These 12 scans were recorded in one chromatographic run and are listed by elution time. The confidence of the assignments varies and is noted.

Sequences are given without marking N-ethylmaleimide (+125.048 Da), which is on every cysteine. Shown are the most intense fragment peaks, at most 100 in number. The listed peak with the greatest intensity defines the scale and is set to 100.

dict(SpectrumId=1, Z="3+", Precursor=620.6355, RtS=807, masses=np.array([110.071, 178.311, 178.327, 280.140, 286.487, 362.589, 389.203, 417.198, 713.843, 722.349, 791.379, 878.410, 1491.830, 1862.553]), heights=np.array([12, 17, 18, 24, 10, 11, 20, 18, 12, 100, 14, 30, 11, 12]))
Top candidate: AAHHPPTAAQSASYHASR
Posterior probability: 60%
Fragment annotation:
* 110.071 = imm(H)
* 280.140 = b3
* 389.203 = a4
* 417.198 = b4
* 713.843 = y14-NH3++
* 722.349 = y14++
* 791.379 = y7
* 878.410 = y8

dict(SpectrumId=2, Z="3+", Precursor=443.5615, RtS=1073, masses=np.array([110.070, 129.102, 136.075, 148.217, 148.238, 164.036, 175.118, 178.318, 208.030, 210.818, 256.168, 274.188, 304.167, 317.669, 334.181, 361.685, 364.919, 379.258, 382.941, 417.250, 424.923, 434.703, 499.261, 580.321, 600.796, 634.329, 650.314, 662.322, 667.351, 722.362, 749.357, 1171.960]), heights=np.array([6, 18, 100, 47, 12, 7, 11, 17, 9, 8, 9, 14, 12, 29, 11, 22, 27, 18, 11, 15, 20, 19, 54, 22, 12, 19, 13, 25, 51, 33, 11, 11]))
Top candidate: GRDIGYSYNRK
Posterior probability: 75%
Fragment annotation:
* 129.102 = y1-H2O
* 136.075 = imm(Y)
* 334.181 = y5++
* 417.250 = y3
* 499.261 = b5
* 580.321 = y4
* 634.329 = a6
* 650.314 = y5-NH3
* 662.322 = b6
* 667.351 = y5
* 749.357 = b7

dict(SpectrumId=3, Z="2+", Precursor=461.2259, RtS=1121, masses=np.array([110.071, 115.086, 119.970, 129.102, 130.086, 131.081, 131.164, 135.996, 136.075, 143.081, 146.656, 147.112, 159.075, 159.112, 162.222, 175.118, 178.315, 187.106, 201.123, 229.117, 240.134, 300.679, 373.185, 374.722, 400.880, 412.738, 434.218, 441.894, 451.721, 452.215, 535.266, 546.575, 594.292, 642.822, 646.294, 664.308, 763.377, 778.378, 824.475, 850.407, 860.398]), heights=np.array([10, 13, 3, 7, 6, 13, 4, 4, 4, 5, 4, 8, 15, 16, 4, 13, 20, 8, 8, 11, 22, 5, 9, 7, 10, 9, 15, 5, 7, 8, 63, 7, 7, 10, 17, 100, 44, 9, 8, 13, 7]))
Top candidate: ASVETMQR
Posterior probability: 98%
Fragment annotation:
* 131.081 = a2
* 159.075 = b2
* 159.112 = int. SV-CO
* 175.118 = y1
* 187.106 = int. SV
* 201.123 = int. VE-CO
* 229.117 = int. VE
* 240.134 = b3-H2O
* 373.185 = y6-H2O++
* 434.218 = y3
* 452.215 = precursor-H2O++
* 535.266 = y4
* 646.294 = y5-H2O
* 664.308 = y5
* 763.377 = y6
* 850.407 = y7

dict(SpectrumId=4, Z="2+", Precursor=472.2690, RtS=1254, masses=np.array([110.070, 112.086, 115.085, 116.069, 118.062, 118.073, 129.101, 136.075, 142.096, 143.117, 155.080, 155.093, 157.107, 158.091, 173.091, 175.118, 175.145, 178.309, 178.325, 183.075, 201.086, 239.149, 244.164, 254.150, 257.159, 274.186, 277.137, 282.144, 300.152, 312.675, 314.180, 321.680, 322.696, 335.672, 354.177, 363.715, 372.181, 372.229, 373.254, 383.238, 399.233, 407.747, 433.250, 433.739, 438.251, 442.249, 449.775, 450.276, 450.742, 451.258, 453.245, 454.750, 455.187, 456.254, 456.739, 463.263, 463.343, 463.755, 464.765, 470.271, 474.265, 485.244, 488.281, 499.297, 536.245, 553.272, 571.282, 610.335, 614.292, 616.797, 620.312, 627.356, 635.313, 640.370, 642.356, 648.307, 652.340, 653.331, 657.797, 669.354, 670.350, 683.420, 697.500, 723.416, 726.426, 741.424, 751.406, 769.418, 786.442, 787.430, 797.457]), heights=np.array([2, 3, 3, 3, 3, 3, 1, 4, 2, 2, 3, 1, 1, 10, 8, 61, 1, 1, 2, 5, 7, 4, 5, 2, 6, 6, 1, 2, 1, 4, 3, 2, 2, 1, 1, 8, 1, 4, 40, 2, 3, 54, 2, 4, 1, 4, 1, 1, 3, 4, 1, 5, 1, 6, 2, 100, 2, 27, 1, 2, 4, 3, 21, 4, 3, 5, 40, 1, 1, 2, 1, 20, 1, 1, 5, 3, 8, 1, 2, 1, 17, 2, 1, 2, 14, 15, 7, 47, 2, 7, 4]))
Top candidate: EAVRDVVR
Posterior probability: 98%
Fragment annotation:
* 112.086 = imm(R-NH3)
* 157.107 = y1-H2O
* 158.091 = y1-NH3
* 173.091 = a2
* 175.118 = y1
* 183.075 = b2-H2O
* 201.086 = b2
* 257.159 = y2-NH3
* 274.186 = y2
* 277.137 = b5-H2O++
* 282.144 = b3-H2O
* 300.152 = b3
* 314.180 = y5-NH3++
* 322.696 = y5++
* 363.715 = y6-NH3++
* 372.229 = y6++
* 373.254 = y3
* 399.233 = y7-NH3++
* 407.747 = y7++
* 456.254 = b4
* 463.263 = precursor-H2O++
* 463.755 = precursor-NH3++
* 470.271 = y4-H2O
* 488.281 = y4
* 553.272 = b5-H2O
* 571.282 = b5
* 627.356 = y5-NH3
* 642.356 = a6
* 652.340 = b6-H2O
* 670.350 = b6
* 726.426 = y6-NH3
* 741.424 = a7
* 751.406 = b7-H2O
* 769.418 = b7
* 797.457 = y7-NH3

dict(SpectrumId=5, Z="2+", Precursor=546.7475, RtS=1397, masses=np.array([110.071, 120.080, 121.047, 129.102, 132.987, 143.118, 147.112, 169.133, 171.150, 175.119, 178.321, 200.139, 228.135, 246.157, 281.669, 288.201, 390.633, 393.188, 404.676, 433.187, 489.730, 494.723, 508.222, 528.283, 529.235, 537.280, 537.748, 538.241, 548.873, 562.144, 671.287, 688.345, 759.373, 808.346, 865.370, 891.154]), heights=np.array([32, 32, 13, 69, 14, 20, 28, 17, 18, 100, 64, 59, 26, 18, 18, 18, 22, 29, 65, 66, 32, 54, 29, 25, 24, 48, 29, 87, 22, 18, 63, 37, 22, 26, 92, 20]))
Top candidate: NLGHYDSMR
Posterior probability: 98%
Fragment annotation:
* 110.071 = imm(H)
* 175.119 = y1
* 200.139 = a2
* 228.135 = b2
* 393.188 = y3
* 404.676 = y6++
* 433.187 = y7++
* 489.730 = y8++
* 508.222 = y4
* 537.748 = precursor-H2O++
* 538.241 = precursor-NH3++
* 671.287 = y5
* 808.346 = y6
* 865.370 = y7

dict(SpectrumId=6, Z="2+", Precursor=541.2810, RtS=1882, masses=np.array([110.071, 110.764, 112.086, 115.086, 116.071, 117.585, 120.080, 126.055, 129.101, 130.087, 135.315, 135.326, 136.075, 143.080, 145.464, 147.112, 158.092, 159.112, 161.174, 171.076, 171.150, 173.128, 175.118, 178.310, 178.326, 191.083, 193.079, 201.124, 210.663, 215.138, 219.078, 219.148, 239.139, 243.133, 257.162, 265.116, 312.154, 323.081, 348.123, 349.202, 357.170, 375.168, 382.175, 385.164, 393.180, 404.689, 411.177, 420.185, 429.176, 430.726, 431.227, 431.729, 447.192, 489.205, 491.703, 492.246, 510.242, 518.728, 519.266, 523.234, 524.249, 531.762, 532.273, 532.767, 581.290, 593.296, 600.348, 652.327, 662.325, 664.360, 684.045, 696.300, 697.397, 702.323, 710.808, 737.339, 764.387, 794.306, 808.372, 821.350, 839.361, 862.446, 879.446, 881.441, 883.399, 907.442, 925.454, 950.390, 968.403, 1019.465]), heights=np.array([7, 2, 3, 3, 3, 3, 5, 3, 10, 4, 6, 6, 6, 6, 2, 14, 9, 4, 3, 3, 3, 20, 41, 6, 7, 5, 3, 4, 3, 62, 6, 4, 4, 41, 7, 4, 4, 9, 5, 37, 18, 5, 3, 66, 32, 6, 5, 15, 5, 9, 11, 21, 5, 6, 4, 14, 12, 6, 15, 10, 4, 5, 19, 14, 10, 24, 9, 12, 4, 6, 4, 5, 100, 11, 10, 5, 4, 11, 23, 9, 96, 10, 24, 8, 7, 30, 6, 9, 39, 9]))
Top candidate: CRPPTGAVR
Posterior probability: 55%
Fragment annotation:
* 112.086 = imm(R-NH3)
* 158.092 = y1-NH3
* 175.118 = y1
* 257.162 = y2-NH3
* 349.202 = y7++
* 357.170 = a2
* 385.164 = b2
* 404.689 = b7++
* 532.273 = precursor-H2O++
* 532.767 = precursor-NH3++
* 600.348 = y6
* 697.397 = y7
* 737.339 = b6
* 808.372 = b7
* 879.446 = a8
* 907.442 = b8

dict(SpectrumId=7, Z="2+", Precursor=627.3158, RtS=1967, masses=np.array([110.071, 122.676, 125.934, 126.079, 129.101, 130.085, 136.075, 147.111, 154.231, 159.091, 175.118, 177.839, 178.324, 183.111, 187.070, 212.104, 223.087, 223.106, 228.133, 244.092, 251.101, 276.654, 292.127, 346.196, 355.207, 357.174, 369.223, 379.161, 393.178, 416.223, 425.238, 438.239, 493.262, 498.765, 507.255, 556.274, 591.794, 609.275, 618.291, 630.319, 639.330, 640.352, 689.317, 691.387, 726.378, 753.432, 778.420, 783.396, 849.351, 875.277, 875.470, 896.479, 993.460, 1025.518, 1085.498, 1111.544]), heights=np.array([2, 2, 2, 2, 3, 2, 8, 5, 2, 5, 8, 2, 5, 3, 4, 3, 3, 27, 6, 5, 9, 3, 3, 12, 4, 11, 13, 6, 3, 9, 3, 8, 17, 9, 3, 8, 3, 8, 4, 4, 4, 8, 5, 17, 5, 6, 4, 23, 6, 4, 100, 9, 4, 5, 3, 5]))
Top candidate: SYQPSPPQPPR
Posterior probability: 90%
Fragment annotation:
* 136.075 = imm(Y)
* 175.118 = y1
* 223.106 = a2
* 251.101 = b2
* 292.127 = int. YQ
* 346.196 = y6++
* 369.223 = y3
* 379.161 = b3
* 438.239 = y8++
* 493.262 = y9-H2O++
* 507.255 = int. PSPPQ
* 691.387 = y6
* 778.420 = y7
* 875.470 = y8

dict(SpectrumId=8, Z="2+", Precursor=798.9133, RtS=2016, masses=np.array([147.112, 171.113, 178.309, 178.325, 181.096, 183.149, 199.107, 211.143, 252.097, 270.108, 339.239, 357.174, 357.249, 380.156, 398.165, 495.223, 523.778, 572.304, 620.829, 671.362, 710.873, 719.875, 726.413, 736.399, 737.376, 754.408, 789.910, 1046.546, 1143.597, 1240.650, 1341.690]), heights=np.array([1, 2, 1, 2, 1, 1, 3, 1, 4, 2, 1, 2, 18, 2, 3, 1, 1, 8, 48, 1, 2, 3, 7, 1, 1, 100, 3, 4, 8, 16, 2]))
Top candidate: ASPTPPPSSAAASTLNK
Posterior probability: 90%
Fragment annotation:
* 147.112 = y1
* 357.174 = b4
* 523.778 = y11++
* 572.304 = y12++
* 620.829 = y13++
* 671.362 = y14++
* 710.873 = y15-H2O++
* 719.875 = y15++
* 789.910 = precursor-H2O++
* 1046.546 = y11
* 1143.597 = y12
* 1240.650 = y13
* 1341.690 = y14

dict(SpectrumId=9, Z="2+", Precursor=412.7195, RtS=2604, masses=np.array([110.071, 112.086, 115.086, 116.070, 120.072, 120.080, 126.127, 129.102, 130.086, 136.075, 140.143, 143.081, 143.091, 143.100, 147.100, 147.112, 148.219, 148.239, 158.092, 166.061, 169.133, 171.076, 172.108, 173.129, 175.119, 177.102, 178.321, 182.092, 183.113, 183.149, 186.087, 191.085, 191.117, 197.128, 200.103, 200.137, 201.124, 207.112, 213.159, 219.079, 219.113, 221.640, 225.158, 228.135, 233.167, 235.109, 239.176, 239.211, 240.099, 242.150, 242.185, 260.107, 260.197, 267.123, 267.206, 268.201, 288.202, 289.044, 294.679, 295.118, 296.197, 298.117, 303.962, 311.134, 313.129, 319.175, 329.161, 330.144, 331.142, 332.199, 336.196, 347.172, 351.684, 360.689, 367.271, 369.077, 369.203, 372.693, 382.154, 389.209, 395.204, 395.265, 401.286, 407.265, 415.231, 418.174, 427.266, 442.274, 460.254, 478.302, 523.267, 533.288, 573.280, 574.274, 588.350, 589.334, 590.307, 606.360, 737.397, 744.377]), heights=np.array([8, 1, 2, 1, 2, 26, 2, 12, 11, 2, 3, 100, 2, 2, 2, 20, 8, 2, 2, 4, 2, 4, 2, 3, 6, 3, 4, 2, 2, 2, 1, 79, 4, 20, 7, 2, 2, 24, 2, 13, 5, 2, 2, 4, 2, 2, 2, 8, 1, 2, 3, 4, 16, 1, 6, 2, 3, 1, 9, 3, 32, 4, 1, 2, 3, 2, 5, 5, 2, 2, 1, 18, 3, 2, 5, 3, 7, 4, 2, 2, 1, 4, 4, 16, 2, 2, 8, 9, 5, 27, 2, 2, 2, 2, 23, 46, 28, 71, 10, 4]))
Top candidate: SMQAFLK
Posterior probability: 95%
Fragment annotation:
* 120.080 = imm(F)
* 129.102 = y1-H2O
* 130.086 = y1-NH3
* 147.112 = y1
* 172.108 = int. QA-CO
* 191.085 = a2
* 191.117 = int. AF-CO
* 200.103 = int. QA
* 219.079 = b2
* 219.113 = int. AF
* 242.185 = y2-H2O
* 260.107 = int. MQ
* 260.197 = y2
* 331.142 = int. MQA
* 347.172 = int. QAF
* 360.689 = y6-NH3++
* 369.203 = y6++
* 407.265 = y3
* 418.174 = b4
* 460.254 = int. QAFL
* 478.302 = y4
* 589.334 = y5-NH3
* 606.360 = y5
* 737.397 = y6

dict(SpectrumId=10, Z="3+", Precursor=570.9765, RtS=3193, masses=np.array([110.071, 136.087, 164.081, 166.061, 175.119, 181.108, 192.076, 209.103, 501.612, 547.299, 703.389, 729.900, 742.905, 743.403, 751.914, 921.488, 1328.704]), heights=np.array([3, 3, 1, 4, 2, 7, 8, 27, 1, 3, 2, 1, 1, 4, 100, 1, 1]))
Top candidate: AHPNTLRFWNTVVR
Posterior probability: 90%
Fragment annotation:
* 110.071 = imm(H)
* 175.119 = y1
* 181.108 = a2
* 209.103 = b2
* 501.612 = y12+++
* 547.299 = y13+++
* 703.389 = y11++
* 742.905 = y12-H2O++
* 743.403 = y12-NH3++
* 751.914 = y12++
* 921.488 = y7

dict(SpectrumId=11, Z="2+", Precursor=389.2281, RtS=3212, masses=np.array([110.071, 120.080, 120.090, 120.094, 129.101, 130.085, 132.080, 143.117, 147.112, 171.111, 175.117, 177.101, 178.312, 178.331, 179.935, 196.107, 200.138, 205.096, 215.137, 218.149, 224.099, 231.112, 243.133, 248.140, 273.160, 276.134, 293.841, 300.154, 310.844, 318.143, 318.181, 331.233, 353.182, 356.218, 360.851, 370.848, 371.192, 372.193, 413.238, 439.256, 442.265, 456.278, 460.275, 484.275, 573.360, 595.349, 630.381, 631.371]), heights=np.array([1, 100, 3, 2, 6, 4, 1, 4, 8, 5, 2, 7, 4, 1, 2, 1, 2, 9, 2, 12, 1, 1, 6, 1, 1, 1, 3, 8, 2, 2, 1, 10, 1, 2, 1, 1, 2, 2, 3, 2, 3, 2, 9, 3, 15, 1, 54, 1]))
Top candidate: FGLELAK
Posterior probability: 95%
Fragment annotation:
* 120.080 = imm(F)
* 129.101 = y1-H2O
* 130.085 = y1-NH3
* 143.117 = int. GL-CO
* 147.112 = y1
* 171.111 = int. GL
* 177.101 = a2
* 200.138 = y2-H2O
* 205.096 = b2
* 215.137 = int. LE-CO
* 218.149 = y2
* 243.133 = int. LE
* 300.154 = int. GLE
* 318.181 = b3
* 331.233 = y3
* 356.218 = int. LEL
* 413.238 = int. GLEL
* 442.265 = y4-H2O
* 460.275 = y4
* 573.360 = y5
* 630.381 = y6

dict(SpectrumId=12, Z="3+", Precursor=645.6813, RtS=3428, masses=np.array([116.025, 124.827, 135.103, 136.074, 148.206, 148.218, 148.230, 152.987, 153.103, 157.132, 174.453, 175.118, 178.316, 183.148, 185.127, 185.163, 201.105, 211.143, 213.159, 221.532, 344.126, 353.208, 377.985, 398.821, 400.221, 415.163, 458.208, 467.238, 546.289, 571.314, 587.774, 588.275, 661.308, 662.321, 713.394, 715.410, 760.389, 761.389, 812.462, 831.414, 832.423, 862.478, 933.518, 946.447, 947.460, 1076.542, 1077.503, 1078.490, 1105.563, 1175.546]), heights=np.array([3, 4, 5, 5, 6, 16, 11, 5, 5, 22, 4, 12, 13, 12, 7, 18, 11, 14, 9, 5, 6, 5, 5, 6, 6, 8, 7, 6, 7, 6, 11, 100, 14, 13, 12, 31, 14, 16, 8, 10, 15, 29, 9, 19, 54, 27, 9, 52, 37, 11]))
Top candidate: unidentified

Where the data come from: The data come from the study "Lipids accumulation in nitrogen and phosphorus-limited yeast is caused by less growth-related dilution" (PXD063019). Species in the dataset: Yarrowia lipolytica and Rhodotorula toruloides. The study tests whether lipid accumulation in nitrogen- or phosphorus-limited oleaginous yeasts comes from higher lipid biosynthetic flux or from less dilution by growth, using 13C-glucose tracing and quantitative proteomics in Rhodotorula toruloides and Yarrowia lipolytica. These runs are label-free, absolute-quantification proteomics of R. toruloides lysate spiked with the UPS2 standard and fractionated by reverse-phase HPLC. Conditions of this sample: strain: IFO0880; material: cells; method: label-free data-dependent acquisition, Orbitrap Fusion Lumos. Digested with trypsin. The data were collected using HCD fragmentation.